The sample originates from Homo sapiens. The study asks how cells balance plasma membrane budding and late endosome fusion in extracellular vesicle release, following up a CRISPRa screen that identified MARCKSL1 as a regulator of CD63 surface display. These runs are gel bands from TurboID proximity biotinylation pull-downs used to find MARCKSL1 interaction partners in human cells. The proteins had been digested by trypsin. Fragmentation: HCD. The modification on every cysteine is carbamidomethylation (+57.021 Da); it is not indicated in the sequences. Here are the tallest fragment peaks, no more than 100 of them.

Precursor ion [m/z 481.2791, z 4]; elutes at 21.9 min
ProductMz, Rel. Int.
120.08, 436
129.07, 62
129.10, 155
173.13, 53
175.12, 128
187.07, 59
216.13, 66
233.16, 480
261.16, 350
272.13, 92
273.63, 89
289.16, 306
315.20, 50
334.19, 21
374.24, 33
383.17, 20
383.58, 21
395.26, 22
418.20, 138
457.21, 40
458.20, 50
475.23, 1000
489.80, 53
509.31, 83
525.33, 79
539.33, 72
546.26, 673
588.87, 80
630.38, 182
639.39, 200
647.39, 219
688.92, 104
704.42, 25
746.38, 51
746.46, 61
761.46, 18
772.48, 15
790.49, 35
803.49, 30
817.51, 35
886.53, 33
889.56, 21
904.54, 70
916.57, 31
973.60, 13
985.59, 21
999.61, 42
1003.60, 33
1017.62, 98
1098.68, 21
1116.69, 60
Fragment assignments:
- y1+ +R, 175.12
- y2+ +N, 289.16
- y3+ +E, 418.20
- y4+ +G, 475.23
- y5+ +A, 546.26
- y5++, 273.63
- y7+ +TV, 746.38
- b2+ +FL, 261.16
- b3+ +L, 374.24
- b8++, 489.80
- b9++ +V, 539.33
- b10++ +V, 588.87
- b11++ +T, 639.39
- b12++ +V, 688.92
- y2-NH3+, 272.13
- y4-H2O+, 457.21
- y4-NH3+, 458.20
- b11-H2O++, 630.38
- a2+, 233.16
- internal-AG, 129.07
- internal-GE, 187.07
- internal-PHV, 334.19
- immonium F, 120.08
Shortlist:
  FLLNKKPHVVTVAGENR (99%)
Modifications: none | Calculated monoisotopic mass: 1921.0898 Da | Precursor mass error: -1.3 ppm | Bonds covered: 11 of 16 | Protein: Transcription elongation factor SPT6 (SUPT6H, Q7KZ85) | Position in protein: 839-855 | Observed mass: 1921.087 Da